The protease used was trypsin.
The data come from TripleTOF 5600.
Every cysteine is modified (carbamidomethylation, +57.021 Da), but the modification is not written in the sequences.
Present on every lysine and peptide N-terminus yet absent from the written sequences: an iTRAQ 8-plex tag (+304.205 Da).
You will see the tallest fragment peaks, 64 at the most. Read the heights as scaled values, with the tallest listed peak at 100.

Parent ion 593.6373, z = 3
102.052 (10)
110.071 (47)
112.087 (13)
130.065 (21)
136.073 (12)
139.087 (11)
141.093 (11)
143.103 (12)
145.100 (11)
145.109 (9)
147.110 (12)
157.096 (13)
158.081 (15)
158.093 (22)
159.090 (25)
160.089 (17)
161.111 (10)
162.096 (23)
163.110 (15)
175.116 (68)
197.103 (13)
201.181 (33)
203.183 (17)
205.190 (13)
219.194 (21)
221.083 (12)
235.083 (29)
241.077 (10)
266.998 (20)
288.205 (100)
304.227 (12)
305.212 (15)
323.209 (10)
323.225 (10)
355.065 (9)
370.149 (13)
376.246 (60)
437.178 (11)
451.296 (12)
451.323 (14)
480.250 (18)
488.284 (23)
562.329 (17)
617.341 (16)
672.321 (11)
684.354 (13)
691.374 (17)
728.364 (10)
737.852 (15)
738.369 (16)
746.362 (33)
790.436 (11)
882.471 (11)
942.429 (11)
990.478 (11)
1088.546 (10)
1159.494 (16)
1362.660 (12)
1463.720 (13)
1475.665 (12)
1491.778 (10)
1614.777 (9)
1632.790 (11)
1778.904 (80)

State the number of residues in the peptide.
Residues: 12.

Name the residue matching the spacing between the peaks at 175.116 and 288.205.
The match is leucine or isoleucine (L/I): gap 113.089, residue mass 113.084.

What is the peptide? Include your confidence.
AWEEGREEAELR
How sure: near certain
Competing matches: n/a

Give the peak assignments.
112.09 is imm. R-NH3; 158.09 is y_1-NH3; 159.09 is imm. W; 175.12 is y_1; 288.21 is y_2; 305.21 is cleaved tag; 376.25 is b_1; 480.25 is y_8++; 488.28 is y_4; 562.33 is b_2; 691.37 is b_3; 728.36 is y_6-H2O; 737.85 is b_10-NH3++; 746.36 is y_6; 1088.55 is y_9; 1362.66 is b_9; 1778.90 is parent